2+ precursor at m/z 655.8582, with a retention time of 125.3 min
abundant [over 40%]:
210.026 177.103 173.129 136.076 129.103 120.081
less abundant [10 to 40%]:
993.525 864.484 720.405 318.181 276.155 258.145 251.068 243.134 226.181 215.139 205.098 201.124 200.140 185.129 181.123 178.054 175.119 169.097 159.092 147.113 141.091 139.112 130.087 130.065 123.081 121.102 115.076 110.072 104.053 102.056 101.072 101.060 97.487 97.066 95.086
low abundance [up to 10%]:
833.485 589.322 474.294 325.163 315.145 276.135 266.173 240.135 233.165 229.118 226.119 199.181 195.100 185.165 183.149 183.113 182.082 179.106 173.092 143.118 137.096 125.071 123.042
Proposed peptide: GFLEFKDVVEK 99%
Chemical formula: C62H95N13O18
Calculated monoisotopic mass: 1309.6918 Da
Precursor mass error: +7.7 ppm
Stretches of unproven order: G1-F2, F5-K6
Marked peaks: {"147.113": "y1", "276.155": "y2", "474.294": "y4", "589.322": "y5", "864.484": "y7", "993.525": "y8", "205.098": "b2", "318.181": "b3", "129.103": "y1-H2O", "130.087": "y1-NH3", "258.145": "y2-H2O", "177.103": "a2", "102.056": "immonium E", "120.081": "immonium F"}

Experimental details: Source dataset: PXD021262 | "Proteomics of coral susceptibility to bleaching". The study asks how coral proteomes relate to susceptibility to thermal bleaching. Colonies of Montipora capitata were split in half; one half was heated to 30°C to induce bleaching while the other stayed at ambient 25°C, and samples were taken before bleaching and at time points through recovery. Experimental condition: organism: Montipora capitata; material: coral tissue and skeletal matrix. Protease for the digest: trypsin. MS2 spectra: HCD, acquired on Q Exactive.